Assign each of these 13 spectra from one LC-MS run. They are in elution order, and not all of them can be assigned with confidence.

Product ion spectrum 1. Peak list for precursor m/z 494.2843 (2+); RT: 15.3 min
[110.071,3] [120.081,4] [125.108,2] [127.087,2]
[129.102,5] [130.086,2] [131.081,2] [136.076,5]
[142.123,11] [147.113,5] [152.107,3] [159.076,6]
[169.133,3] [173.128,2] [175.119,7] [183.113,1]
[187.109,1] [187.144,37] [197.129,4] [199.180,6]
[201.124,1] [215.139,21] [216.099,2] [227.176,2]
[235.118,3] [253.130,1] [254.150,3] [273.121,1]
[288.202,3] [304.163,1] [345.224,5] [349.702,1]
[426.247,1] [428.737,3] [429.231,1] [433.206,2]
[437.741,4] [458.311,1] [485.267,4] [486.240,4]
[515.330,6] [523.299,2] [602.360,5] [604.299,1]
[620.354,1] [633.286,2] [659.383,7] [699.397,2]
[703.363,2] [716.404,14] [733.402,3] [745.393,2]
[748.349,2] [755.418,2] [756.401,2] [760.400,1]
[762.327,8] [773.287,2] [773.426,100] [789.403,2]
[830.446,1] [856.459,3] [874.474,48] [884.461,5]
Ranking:
1. ITGGGSGIGLR | 0.99
Calculated mass: 986.5509 Da; Error: +3.2 ppm; Matched intensity: 73%; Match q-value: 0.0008; Observed mass: 986.554 Da
Assigned peaks: 175.119 is y1, 288.202 is y2, 345.224 is y3, 458.311 is y4, 515.330 is y5, 602.360 is y6, 659.383 is y7, 716.404 is y8, 773.426 is y9, 874.474 is y10, 437.741 is y10++, 215.139 is b2, 349.702 is y8-H2O++, 755.418 is y9-H2O, 756.401 is y9-NH3, 856.459 is y10-H2O, 428.737 is y10-H2O++, 429.231 is y10-NH3++, 197.129 is b2-H2O, 254.150 is b3-H2O, 187.144 is a2, 131.081 is int TG-CO, 159.076 is int TG, 216.099 is int TGG, 273.121 is int TGGG

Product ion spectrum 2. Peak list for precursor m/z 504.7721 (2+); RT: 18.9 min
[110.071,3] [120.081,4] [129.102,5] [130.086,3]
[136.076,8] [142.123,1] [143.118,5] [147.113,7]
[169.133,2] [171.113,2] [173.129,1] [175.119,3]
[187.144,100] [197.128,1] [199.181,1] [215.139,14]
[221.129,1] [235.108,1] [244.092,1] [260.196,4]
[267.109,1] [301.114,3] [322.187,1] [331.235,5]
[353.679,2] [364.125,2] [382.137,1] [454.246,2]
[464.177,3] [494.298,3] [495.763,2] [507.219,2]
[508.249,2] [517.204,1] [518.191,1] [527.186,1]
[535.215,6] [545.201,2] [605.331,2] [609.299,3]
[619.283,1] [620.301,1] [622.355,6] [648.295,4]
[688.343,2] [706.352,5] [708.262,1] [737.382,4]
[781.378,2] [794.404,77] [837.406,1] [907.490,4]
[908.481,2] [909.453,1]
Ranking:
1. TLGDQYALK | 0.99
Calculated mass: 1007.5288 Da; Error: +0.9 ppm; Matched intensity: 80%; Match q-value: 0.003; Observed mass: 1007.530 Da
Assigned peaks: 147.113 is y1, 260.196 is y2, 331.235 is y3, 494.298 is y4, 622.355 is y5, 737.382 is y6, 794.404 is y7, 907.490 is y8, 454.246 is y8++, 215.139 is b2, 129.102 is y1-H2O, 130.086 is y1-NH3, 605.331 is y5-NH3, 197.128 is b2-H2O, 187.144 is a2, 495.763 is precursor-H2O++, 143.118 is int LG-CO, 171.113 is int LG, 235.108 is int YA, 244.092 is int DQ, 301.114 is int GDQ, 464.177 is int GDQY, 136.076 is imm(Y)

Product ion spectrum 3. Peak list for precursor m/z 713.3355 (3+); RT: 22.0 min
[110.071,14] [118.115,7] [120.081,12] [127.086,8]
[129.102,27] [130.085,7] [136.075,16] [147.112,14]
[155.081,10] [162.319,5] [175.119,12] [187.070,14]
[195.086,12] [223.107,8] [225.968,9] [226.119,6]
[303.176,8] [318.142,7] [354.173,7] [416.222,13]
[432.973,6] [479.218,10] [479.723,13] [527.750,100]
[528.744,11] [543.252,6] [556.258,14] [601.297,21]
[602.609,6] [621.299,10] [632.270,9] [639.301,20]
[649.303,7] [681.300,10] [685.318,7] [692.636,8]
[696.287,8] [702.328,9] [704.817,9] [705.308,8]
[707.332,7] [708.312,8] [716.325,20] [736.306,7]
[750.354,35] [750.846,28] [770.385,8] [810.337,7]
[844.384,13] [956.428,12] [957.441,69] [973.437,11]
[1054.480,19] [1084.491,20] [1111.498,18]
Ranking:
1. GEVGPAGAP(+15.99)GFAGPP(+15.99)GADGQP(+15.99)GAR | 0.70
Observed mass: 2136.985 Da
Assigned peaks: 175.119 is y1, 303.176 is y3, 416.222 is y4, 601.297 is y6, 716.325 is y7, 844.384 is y9, 957.441 is y10, 479.218 is y10++, 1054.480 is y11, 527.750 is y11++, 1111.498 is y12, 556.258 is y12++, 750.354 is y16++, 187.070 is b2, 639.301 is b8, 956.428 is b11, 1084.491 is b13, 685.318 is y15-NH3++, 621.299 is b8-H2O, 707.332 is precursor-H2O+++, 127.086 is int GP-CO, 155.081 is int GP, 226.119 is int GPA, 318.142 is int P(+15.99)GF, 543.252 is int P(+15.99)GFAGP, 120.081 is imm(F)

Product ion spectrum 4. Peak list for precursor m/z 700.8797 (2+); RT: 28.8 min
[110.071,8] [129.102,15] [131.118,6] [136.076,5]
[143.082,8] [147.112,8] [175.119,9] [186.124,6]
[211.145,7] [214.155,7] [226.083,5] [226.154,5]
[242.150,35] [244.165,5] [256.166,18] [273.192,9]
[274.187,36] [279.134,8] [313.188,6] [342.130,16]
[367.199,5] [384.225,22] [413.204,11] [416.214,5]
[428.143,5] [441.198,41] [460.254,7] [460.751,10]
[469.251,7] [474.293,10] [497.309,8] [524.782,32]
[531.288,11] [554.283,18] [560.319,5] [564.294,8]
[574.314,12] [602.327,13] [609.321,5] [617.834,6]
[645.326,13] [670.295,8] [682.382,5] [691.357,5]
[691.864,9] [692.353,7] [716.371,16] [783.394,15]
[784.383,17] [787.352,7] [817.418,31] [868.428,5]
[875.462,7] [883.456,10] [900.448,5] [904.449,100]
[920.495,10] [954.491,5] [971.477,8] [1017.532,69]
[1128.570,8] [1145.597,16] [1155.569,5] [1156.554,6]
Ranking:
1. AALQLSTNAAADVR | 0.99
Calculated mass: 1399.7419 Da; Error: +2.1 ppm; Matched intensity: 51%; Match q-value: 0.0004; Observed mass: 1399.745 Da
Assigned peaks: 175.119 is y1, 274.187 is y2, 460.254 is y4, 531.288 is y5, 602.327 is y6, 716.371 is y7, 817.418 is y8, 904.449 is y9, 1017.532 is y10, 1145.597 is y11, 143.082 is b2, 256.166 is b3, 384.225 is b4, 497.309 is b5, 1128.570 is y11-NH3, 564.294 is y11-H2O++, 367.199 is b4-NH3, 214.155 is int LQ-CO, 242.150 is int LQ, 313.188 is int ALQ, 416.214 is int LSTN

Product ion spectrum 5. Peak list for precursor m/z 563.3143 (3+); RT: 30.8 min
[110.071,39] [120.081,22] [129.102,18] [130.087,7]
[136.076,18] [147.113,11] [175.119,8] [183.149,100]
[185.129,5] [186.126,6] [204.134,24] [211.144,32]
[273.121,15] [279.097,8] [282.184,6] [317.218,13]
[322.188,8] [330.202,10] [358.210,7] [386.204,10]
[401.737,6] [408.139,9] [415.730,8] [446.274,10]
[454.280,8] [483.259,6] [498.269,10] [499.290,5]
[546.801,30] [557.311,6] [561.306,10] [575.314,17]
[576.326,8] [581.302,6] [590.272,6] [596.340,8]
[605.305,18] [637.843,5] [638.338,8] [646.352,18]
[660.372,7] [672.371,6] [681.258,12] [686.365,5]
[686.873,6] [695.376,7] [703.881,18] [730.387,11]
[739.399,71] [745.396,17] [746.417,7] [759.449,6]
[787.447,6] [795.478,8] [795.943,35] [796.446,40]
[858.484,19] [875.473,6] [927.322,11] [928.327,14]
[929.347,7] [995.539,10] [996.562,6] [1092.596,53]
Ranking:
1. PLASNLPHLYQHLGK | 0.99
Calculated mass: 1686.9206 Da; Error: +0.3 ppm; Matched intensity: 70%; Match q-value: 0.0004; Observed mass: 1686.921 Da
Assigned peaks: 147.113 is y1, 204.134 is y2, 317.218 is y3, 454.280 is y4, 745.396 is y6, 858.484 is y7, 995.539 is y8, 498.269 is y8++, 1092.596 is y9, 546.801 is y9++, 660.372 is y11++, 703.881 is y12++, 739.399 is y13++, 795.943 is y14++, 211.144 is b2, 282.184 is b3, 483.259 is b5, 596.340 is b6, 415.730 is b8++, 686.365 is b12++, 129.102 is y1-H2O, 130.087 is y1-NH3, 186.126 is y2-H2O, 695.376 is y12-NH3++, 730.387 is y13-H2O++, 183.149 is a2, 557.311 is precursor-H2O+++, 185.129 is int LA, 273.121 is int ASN, 386.204 is int LASN, 110.071 is imm(H), 136.076 is imm(Y), 796.446 is y14++ iso1

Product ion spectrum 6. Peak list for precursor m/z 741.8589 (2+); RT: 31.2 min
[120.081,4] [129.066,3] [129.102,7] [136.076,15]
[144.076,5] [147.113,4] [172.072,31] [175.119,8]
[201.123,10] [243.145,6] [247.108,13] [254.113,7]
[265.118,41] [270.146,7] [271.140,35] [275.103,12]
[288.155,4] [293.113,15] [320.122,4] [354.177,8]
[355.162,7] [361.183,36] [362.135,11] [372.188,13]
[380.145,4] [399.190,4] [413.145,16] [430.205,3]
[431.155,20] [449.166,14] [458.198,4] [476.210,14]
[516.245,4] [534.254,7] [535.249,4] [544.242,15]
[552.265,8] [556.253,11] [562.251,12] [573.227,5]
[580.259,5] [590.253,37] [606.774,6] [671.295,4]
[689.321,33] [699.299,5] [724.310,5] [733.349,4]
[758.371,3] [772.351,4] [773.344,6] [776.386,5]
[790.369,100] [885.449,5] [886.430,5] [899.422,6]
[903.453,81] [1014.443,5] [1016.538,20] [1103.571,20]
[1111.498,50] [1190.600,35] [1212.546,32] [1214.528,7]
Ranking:
1. EYSSLLTVNN(+0.98)GER | 0.99
Calculated mass: 1481.6998 Da; Error: +2.3 ppm; Matched intensity: 62%; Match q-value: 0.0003; Observed mass: 1481.703 Da
Assigned peaks: 175.119 is y1, 361.183 is y3, 476.210 is y4, 590.253 is y5, 689.321 is y6, 790.369 is y7, 903.453 is y8, 1016.538 is y9, 1103.571 is y10, 1190.600 is y11, 293.113 is b2, 380.145 is b3, 580.259 is b5, 458.198 is y4-H2O, 573.227 is y5-NH3, 772.351 is y7-H2O, 773.344 is y7-NH3, 885.449 is y8-H2O, 886.430 is y8-NH3, 275.103 is b2-H2O, 362.135 is b3-H2O, 449.166 is b4-H2O, 562.251 is b5-H2O, 776.386 is b7-H2O, 265.118 is a2, 552.265 is a5, 733.349 is precursor-NH3++, 201.123 is int SL, 270.146 is int SSL-H2O, 288.155 is int SSL, 136.076 is imm(Y)

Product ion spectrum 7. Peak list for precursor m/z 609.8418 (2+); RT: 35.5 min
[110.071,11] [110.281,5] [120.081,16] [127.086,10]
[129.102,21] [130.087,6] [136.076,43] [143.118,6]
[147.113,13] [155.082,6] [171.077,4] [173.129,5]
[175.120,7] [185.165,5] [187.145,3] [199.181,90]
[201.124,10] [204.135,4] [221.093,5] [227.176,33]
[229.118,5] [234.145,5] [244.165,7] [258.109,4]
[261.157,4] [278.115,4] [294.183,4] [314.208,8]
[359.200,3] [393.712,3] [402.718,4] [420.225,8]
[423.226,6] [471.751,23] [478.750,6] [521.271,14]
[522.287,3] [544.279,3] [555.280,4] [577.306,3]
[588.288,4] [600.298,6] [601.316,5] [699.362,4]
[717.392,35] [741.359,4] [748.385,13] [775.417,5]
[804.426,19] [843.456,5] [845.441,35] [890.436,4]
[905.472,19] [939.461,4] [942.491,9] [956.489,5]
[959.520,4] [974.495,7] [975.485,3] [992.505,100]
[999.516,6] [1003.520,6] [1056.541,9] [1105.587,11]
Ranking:
1. LLSTSPVTWSK | 0.99
Calculated mass: 1217.6656 Da; Error: +2.8 ppm; Matched intensity: 56%; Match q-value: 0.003; Observed mass: 1217.669 Da
Assigned peaks: 147.113 is y1, 234.145 is y2, 420.225 is y3, 521.271 is y4, 717.392 is y6, 359.200 is y6++, 804.426 is y7, 402.718 is y7++, 905.472 is y8, 992.505 is y9, 1105.587 is y10, 227.176 is b2, 314.208 is b3, 129.102 is y1-H2O, 130.087 is y1-NH3, 393.712 is y7-H2O++, 974.495 is y9-H2O, 975.485 is y9-NH3, 199.181 is a2, 173.129 is int LS-CO, 201.124 is int LS

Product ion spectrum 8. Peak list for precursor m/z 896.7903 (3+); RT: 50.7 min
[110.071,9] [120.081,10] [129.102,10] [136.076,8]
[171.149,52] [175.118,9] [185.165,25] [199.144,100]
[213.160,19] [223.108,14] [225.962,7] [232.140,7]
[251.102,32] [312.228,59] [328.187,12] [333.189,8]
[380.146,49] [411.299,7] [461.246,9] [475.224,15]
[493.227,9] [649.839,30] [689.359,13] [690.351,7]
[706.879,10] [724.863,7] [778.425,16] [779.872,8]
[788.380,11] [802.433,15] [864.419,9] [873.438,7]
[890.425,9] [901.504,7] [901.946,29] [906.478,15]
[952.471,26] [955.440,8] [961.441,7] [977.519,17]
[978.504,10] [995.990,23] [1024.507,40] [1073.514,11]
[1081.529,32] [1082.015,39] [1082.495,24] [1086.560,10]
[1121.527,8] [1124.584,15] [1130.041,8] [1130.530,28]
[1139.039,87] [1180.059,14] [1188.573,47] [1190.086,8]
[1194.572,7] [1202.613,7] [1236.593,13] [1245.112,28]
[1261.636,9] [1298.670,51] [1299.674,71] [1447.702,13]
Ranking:
1. VVLVDNGSTGGLQGEHFAQGFIQTGR via the M+1 peak | 0.99
Calculated mass: 2686.3463 Da; Matched intensity: 62%; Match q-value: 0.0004; Observed mass: 2687.349 Da (M+1 peak)
Assigned peaks: 175.118 is y1, 232.140 is y2, 333.189 is y3, 461.246 is y4, 778.425 is y7, 906.478 is y8, 977.519 is y9, 1124.584 is y10, 1261.636 is y11, 1447.702 is y13, 788.380 is y14++, 873.438 is y16++, 901.946 is y17++, 952.471 is y18++, 995.990 is y19++, 1024.507 is y20++, 1081.529 is y21++, 1139.039 is y22++, 1188.573 is y23++, 1245.112 is y24++, 199.144 is b2, 312.228 is b3, 411.299 is b4, 779.872 is y14-NH3++, 864.419 is y16-H2O++, 1130.041 is y22-H2O++, 1130.530 is y22-NH3++, 1180.059 is y23-NH3++, 1236.593 is y24-NH3++, 171.149 is a2, 185.165 is int VL-CO, 213.160 is int VL, 328.187 is int LVD, 110.071 is imm(H), 120.081 is imm(F)

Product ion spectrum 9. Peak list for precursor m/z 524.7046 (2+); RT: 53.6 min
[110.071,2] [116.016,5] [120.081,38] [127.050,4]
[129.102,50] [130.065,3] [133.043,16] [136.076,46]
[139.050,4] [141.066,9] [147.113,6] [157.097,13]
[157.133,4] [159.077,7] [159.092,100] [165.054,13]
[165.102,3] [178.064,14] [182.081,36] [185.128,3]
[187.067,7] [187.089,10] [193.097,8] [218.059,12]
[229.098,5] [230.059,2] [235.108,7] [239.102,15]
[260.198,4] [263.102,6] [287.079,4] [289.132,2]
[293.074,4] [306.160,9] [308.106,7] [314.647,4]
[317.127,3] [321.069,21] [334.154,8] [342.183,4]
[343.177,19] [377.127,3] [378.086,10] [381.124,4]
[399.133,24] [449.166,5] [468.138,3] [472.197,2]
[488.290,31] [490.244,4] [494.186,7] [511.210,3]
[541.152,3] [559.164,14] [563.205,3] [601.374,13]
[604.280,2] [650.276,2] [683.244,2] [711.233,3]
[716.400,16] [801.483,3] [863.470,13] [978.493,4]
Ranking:
1. GVWFC(+57.02)C(+57.02)GY | 0.99
Calculated mass: 1047.3943 Da; Error: +0.4 ppm; Matched intensity: 64%; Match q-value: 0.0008; Observed mass: 1047.395 Da
Assigned peaks: 182.081 is y1, 239.102 is y2, 399.133 is y3, 559.164 is y4, 157.097 is b2, 343.177 is b3, 490.244 is b4, 650.276 is b5, 381.124 is y3-H2O, 541.152 is y4-H2O, 129.102 is a2, 218.059 is int C(+57.02)G, 293.074 is int C(+57.02)C(+57.02)-CO, 306.160 is int WF-CO, 308.106 is int FC(+57.02), 321.069 is int C(+57.02)C(+57.02), 334.154 is int WF, 468.138 is int FC(+57.02)C(+57.02), 494.186 is int WFC(+57.02), 120.081 is imm(F), 133.043 is imm(C(cam)), 136.076 is imm(Y), 159.092 is imm(W)

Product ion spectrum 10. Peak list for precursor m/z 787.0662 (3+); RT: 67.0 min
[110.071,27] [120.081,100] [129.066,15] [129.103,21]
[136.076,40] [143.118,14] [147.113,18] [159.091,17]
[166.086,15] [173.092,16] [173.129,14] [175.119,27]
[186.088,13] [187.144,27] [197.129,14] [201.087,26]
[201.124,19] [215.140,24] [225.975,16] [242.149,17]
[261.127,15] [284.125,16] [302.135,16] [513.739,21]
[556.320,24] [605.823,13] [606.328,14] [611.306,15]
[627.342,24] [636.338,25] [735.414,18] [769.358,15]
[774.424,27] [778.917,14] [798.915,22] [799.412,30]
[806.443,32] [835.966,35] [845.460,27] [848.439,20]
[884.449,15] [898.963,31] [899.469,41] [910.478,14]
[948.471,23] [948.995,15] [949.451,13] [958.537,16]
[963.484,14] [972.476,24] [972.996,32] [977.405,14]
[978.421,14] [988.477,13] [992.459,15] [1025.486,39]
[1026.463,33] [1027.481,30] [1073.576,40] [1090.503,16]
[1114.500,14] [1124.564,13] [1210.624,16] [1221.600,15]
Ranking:
1. AETLM(+15.99)TVTDAVHDIAFAPNLGR via the M+1 peak | 0.99
Calculated mass: 2357.1685 Da; Matched intensity: 42%; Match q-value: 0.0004; Observed mass: 2358.177 Da (M+1 peak)
Assigned peaks: 175.119 is y1, 556.320 is y5, 774.424 is y7, 845.460 is y8, 958.537 is y9, 1073.576 is y10, 1210.624 is y11, 605.823 is y11++, 798.915 is y15++, 848.439 is y16++, 898.963 is y17++, 972.476 is y18++, 201.087 is b2, 302.135 is b3, 963.484 is y18-H2O++, 284.125 is b3-H2O, 173.092 is a2, 110.071 is imm(H), 120.081 is imm(F), 606.328 is y11++ iso1, 799.412 is y15++ iso1, 899.469 is y17++ iso1

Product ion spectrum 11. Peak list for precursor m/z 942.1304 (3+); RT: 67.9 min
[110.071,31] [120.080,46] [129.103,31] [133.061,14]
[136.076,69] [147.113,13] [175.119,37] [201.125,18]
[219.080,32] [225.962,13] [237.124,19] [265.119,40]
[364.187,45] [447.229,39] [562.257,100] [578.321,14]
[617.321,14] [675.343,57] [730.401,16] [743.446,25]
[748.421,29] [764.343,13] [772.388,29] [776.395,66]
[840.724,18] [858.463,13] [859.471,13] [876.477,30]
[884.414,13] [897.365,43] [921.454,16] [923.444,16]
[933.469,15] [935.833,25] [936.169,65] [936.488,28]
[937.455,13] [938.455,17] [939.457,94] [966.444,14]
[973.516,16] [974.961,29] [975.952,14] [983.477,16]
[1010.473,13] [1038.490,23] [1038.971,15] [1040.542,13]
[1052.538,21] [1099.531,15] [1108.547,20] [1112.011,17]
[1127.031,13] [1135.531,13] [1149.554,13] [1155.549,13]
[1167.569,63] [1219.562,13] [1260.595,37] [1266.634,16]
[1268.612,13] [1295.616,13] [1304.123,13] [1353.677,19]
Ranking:
1. TYVLTGLQPSTM(+15.99)YSVDIYTLN(+0.98)GNTR | 0.95
Calculated mass: 2823.3637 Da; Error: +2.0 ppm; Matched intensity: 53%; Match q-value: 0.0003; Observed mass: 2823.369 Da
Assigned peaks: 175.119 is y1, 447.229 is y4, 562.257 is y5, 675.343 is y6, 776.395 is y7, 939.457 is y8, 1052.538 is y9, 1167.569 is y10, 1266.634 is y11, 1353.677 is y12, 974.961 is y17++, 1038.971 is y18++, 265.119 is b2, 364.187 is b3, 578.321 is b5, 748.421 is b7, 876.477 is b8, 921.454 is y8-H2O, 1149.554 is y10-H2O, 966.444 is y17-NH3++, 617.321 is b6-H2O, 730.401 is b7-H2O, 858.463 is b8-H2O, 859.471 is b8-NH3, 237.124 is a2, 136.076 is imm(Y)

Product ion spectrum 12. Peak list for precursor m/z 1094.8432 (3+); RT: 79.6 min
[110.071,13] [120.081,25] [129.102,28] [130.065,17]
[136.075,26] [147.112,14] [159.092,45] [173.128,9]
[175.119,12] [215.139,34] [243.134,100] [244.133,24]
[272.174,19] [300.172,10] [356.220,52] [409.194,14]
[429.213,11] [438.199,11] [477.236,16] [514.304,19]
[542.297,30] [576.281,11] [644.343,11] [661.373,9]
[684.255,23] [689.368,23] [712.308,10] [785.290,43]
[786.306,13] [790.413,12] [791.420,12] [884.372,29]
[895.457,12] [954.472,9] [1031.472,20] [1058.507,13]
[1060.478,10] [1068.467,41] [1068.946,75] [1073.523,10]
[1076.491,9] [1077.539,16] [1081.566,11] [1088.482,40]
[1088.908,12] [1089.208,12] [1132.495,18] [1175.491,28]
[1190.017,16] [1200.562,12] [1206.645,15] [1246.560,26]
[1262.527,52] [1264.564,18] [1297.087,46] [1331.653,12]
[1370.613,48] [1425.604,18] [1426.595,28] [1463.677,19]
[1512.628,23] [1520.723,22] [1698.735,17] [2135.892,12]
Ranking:
1. LELWFTLDKPPQDWSYSSGFVTC(+57.02)DMMK via the M+1 peak | 0.99
Calculated mass: 3280.4919 Da; Matched intensity: 70%; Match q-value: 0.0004; Organism: Scophthalmus maximus; Observed mass: 3281.508 Da (M+1 peak)
Assigned peaks: 147.112 is y1, 409.194 is y3, 684.255 is y5, 785.290 is y6, 884.372 is y7, 1175.491 is y10, 1262.527 is y11, 1425.604 is y12, 1512.628 is y13, 2135.892 is y18, 1068.467 is y18++, 1132.495 is y19++, 1190.017 is y20++, 1246.560 is y21++, 1297.087 is y22++, 1370.613 is y23++, 243.134 is b2, 356.220 is b3, 542.297 is b4, 689.368 is b5, 790.413 is b6, 129.102 is y1-H2O, 215.139 is a2, 514.304 is a4, 661.373 is a5, 1088.482 is precursor-H2O+++, 244.133 is int DK, 272.174 is int LW-CO, 300.172 is int LW, 429.213 is int ELW, 438.199 is int PPQD, 477.236 is int FTLD, 576.281 is int ELWF, 120.081 is imm(F), 136.075 is imm(Y), 159.092 is imm(W), 791.420 is b6 iso1

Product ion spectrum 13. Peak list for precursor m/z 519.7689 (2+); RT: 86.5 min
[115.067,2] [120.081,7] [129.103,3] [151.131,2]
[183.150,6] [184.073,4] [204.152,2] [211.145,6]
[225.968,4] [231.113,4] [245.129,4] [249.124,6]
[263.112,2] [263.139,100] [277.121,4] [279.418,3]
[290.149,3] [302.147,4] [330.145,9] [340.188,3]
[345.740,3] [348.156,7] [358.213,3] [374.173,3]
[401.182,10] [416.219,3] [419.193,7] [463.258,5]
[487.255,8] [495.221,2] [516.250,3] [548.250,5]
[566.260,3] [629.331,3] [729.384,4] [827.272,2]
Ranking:
1. EFAAFPLPF | 0.99
Calculated mass: 1037.5222 Da; Error: +1.0 ppm; Matched intensity: 73%; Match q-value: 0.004; Observed mass: 1037.523 Da
Assigned peaks: 263.139 is y2, 277.121 is b2, 348.156 is b3, 419.193 is b4, 566.260 is b5, 245.129 is y2-H2O, 358.213 is y3-H2O, 330.145 is b3-H2O, 401.182 is b4-H2O, 548.250 is b5-H2O, 249.124 is a2, 183.150 is int PL-CO, 211.145 is int PL, 290.149 is int FAA, 120.081 is imm(F)

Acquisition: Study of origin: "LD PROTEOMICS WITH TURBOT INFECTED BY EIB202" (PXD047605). Organism(s): Scophthalmus maximus. Conditions of this sample: material: liver lipid droplets; time: 48 hours post-injection; treatment: PBS injection (control). The proteins underwent trypsin digestion. MS/MS on Q Exactive HF, fragmentation by HCD.